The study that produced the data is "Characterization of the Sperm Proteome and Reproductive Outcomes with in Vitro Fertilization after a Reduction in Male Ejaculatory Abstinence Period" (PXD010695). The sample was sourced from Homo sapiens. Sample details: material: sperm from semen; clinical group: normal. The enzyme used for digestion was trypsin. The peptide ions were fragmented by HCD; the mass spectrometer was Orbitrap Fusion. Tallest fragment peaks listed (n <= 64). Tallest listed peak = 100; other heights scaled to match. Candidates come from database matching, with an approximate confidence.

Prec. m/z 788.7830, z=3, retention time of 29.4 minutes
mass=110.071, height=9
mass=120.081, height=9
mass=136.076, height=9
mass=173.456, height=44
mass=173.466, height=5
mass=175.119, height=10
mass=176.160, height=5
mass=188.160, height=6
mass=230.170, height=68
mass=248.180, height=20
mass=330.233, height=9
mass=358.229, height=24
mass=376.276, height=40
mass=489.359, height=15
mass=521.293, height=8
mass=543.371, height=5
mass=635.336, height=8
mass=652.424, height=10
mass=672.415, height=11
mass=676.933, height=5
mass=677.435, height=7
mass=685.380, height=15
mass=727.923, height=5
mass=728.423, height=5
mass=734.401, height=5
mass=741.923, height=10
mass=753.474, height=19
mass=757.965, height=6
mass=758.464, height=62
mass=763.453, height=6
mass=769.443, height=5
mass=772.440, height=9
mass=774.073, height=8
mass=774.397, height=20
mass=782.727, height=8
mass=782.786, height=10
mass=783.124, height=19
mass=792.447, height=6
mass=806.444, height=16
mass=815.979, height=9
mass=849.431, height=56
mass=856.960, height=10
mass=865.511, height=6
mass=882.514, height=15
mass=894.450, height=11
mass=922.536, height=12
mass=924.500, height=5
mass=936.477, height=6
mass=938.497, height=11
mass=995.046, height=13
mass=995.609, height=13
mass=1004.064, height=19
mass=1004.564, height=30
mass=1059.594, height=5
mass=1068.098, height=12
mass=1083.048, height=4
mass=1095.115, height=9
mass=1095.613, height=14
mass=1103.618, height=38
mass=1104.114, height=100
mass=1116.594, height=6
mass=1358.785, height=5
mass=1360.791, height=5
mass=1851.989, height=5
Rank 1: [TMT6plex]-QYNVDYK[TMT6plex]LETYLK[TMT6plex] (very high)
Modified residues: a TMT 6/10/11-plex tag on the N-terminus, a TMT 6/10/11-plex tag on K7 and a TMT 6/10/11-plex tag on K13
Elemental formula: C102[13C]12H177N20[15N]3O30
Mass error: -3.1 ppm
Matched intensity: 56%
Bonds covered: 12 of 12
Protein match: COP9 signalosome complex subunit 4 (COPS4, Q9BT78)
Taxon: Homo sapiens
Precursor neutral mass: 2363.327 Da
Order not shown by the fragments: none
What each peak is:
- 136.076: immonium Y
- 230.170: intact tag
- 330.233: a1
- 358.229: b1
- 376.276: y1
- 489.359: y2
- 521.293: b2
- 635.336: b3
- 652.424: y3
- 676.933: y7++
- 677.435: y7++ iso1
- 685.380: b7++
- 734.401: b4
- 741.923: b8++
- 753.474: y4
- 758.464: y8++
- 763.453: int. YK[TMT6plex]LE
- 782.786: prec-H2O+++
- 783.124: prec-H2O+++ iso1
- 806.444: b9++
- 815.979: y9++
- 849.431: b5
- 856.960: b10++
- 865.511: y10++
- 882.514: y5
- 922.536: y11++
- 938.497: b11++
- 995.046: b12++
- 1004.064: y12++
- 1004.564: y12++ iso1